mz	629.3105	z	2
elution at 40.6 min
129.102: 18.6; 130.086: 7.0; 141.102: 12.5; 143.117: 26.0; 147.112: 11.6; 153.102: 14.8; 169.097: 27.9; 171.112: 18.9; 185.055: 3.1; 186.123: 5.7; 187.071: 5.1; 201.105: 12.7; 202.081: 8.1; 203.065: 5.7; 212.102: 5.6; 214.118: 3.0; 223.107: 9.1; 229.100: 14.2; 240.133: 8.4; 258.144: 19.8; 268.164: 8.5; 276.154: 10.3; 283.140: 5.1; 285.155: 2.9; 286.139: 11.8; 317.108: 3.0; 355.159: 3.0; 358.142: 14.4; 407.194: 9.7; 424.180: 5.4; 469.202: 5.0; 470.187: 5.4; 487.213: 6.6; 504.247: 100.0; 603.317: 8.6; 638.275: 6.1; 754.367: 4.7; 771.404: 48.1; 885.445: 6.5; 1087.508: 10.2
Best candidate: VADSNPAVPMEK
Assignment confidence: 99%
PTMs: none; Molecular formula: C53H88N14O19S; Backbone bonds with an ion: 9 of 11; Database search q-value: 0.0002; Precursor neutral mass: 1256.606 Da
Peak annotations: y1-H2O at 129.102, y1-NH3 at 130.086, internal-PA-CO at 141.102, a2 at 143.117, y1 at 147.112, b2-H2O at 153.102, internal-PA at 169.097, b2 at 171.112, internal-DS-H2O at 185.055, internal-AD at 187.071, internal-PM-CO at 201.105, internal-SN at 202.081, internal-DS at 203.065, internal-NP at 212.102, internal-PM at 229.100, a3 at 258.144, internal-PAV at 268.164, y2 at 276.154, internal-NPA at 283.140, b3 at 286.139, internal-DSN at 317.108, b4-H2O at 355.159, internal-PME at 358.142, y3 at 407.194, b5-H2O at 469.202, b5-NH3 at 470.187, b5 at 487.213, y4 at 504.247, y5 at 603.317, b7-NH3 at 638.275, b8 at 754.367, y7 at 771.404, y8 at 885.445, y10 at 1087.508

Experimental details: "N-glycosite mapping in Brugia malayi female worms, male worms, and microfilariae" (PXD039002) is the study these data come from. Taxon: Brugia malayi. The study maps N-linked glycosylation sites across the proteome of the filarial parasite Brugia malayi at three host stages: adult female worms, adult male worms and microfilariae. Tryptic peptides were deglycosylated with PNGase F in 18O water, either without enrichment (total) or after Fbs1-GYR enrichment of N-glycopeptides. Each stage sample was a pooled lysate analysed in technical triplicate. Sample conditions: material: whole worms; time: adult female; treatment: PNGase F deglycosylation in 18O water; extract: total tryptic peptides (no enrichment). The digestion used trypsin. Fragment spectra were generated by HCD and measured on Q Exactive.